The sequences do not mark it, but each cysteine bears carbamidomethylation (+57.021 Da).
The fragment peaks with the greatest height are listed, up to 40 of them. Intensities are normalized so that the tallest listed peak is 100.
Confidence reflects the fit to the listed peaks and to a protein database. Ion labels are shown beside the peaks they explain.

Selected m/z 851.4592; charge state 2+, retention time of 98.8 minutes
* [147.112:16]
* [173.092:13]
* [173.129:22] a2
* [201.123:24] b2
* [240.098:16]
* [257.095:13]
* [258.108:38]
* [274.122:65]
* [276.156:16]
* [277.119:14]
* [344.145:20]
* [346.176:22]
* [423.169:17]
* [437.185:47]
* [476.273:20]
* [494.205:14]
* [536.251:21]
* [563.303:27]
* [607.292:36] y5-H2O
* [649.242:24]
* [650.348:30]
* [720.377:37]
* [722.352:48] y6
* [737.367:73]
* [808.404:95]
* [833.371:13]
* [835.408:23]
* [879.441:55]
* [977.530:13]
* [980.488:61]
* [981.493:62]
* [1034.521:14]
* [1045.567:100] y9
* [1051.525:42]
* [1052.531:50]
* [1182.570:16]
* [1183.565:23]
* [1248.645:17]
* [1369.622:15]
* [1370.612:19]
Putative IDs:
  TVVEDLPLLPFSESR	0.60
  anything else	0.40
Measured neutral mass: 1700.904 Da
Further peaks fit a co-eluting peptide: LCYVALDFEQEMATAASSSSLEK/3 at m/z 850.73, with 147.112: y1, 274.122: b2, 276.156: y2, 437.185: b3, 476.273: y4, 536.251: b4, 563.303: y5, 720.377: b6, 737.367: y7, 808.404: y8, 879.441: y9, 980.488: y10, 1051.525: y11, 1182.570: y12

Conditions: The material is from Bos taurus. Recorded for this sample: material: testes parenchyma. For digestion, trypsin was used. For these measurements the instrument was Q Exactive and fragmentation was done by HCD.